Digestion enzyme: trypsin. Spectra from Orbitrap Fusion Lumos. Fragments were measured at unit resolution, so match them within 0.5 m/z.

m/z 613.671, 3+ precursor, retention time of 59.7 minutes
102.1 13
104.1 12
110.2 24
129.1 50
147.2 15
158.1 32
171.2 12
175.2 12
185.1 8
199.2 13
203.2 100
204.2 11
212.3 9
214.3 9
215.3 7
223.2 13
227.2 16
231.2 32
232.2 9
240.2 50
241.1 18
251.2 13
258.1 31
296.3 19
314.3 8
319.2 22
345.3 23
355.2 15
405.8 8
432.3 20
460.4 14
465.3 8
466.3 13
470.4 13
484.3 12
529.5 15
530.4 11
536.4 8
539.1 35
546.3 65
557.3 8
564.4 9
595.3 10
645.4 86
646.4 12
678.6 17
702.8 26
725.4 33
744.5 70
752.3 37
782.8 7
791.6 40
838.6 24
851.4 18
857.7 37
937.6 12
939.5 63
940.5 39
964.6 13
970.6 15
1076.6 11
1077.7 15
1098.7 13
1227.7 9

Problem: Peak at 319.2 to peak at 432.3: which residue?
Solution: Taking the difference yields 113.1, in agreement with leucine or isoleucine (L/I), residue mass 113.1.

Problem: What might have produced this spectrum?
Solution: EQPEKEQLLVVNLSGR
Estimated probability: 0.99

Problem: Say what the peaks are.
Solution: {"y6": 645.4, "y7": 744.5, "y5": 546.3, "b2-H2O": 240.2, "y14++": 791.6, "y8": 857.7, "y1-NH3": 158.1, "b2": 258.1, "y3": 319.2, "y4": 432.3, "b7-H2O": 851.4, "y12++": 678.6, "b3": 355.2, "y9": 970.6, "a1": 102.1, "y10": 1098.7, "b4-H2O": 466.3, "y1": 175.2, "b4": 484.3, "y6 isotope": 646.4, "b5-NH3": 595.3, "y2-H2O": 214.3, "y2": 232.2, "y11": 1227.7, "y6-H2O++": 314.3}